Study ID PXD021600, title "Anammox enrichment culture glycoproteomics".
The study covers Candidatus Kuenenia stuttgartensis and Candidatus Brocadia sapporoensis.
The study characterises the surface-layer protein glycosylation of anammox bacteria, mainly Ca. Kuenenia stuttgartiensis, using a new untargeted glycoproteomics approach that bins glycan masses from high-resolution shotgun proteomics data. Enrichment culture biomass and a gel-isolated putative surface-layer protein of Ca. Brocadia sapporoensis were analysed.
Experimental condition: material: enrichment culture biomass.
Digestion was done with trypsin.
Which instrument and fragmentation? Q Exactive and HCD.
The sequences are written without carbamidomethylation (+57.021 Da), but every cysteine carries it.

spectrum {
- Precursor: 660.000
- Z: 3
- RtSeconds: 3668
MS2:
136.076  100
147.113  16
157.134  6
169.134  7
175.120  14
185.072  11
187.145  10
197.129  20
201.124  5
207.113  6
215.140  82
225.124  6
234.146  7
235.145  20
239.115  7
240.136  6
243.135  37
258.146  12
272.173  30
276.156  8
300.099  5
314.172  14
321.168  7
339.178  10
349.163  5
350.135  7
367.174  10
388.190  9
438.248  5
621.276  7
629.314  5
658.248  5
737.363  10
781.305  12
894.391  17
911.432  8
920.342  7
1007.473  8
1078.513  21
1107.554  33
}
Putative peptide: EIYVGATHPVFCGSAIEK (0.90)
Modifications: only the fixed ones
Elemental formula: C89H136N22O27S
Calculated monoisotopic mass: 1976.9666 Da
Protein match: Ribose-phosphate pyrophosphokinase (PrsA, Q1Q7H2)
Residues: 250-267
Taxon: Kuenenia stuttgartiensis
Neutral mass: 1976.978 Da
Residues whose order the peaks leave open: E1-I2, Y3-V4, G5-H8, P9-V10, F11-I16
Interpreted peaks:
imm Y 136.076
y1 147.113
internal PV-CO 169.134
internal PV 197.129
a2 215.140
b2-H2O 225.124
internal TH 239.115
b2 243.135
y2-H2O 258.146
y2 276.156
internal AIE 314.172
internal GATH 367.174
b3-H2O 388.190
y14 2+ 737.363
y8 911.432
y10 1107.554